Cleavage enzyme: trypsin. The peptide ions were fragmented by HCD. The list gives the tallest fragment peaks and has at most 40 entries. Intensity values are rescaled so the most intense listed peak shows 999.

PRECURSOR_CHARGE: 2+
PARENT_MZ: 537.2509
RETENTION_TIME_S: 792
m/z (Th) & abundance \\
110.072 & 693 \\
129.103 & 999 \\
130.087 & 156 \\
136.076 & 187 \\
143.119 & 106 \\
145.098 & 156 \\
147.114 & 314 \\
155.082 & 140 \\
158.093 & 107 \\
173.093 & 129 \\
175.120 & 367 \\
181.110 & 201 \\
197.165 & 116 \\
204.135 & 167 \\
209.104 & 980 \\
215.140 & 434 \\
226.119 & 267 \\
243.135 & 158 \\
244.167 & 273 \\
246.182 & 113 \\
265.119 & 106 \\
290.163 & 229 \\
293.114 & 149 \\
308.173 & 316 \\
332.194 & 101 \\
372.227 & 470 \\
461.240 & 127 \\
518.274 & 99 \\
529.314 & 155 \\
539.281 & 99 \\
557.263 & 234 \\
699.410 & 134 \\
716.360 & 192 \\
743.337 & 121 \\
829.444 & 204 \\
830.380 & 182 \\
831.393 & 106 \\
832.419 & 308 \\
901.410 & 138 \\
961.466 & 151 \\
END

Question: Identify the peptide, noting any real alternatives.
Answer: ATASWHNMR
Confidence: firm
Lower-ranked matches: none close

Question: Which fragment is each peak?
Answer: imm H = 110.072; a(2) = 145.098; b(2)-H2O = 155.082; y(1)-NH3 = 158.093; b(2) = 173.093; y(1) = 175.120; b(3)-H2O = 226.119; y(4) = 557.263; y(5) = 743.337; y(6) = 830.380; y(7) = 901.410
Another precursor seems to contribute: LEGTNVEQGK [z=2] - y(1) = 147.114; y(2) = 204.135; b(2) = 243.135; y(3) = 332.194; y(4) = 461.240; y(8) = 832.419; y(9) = 961.466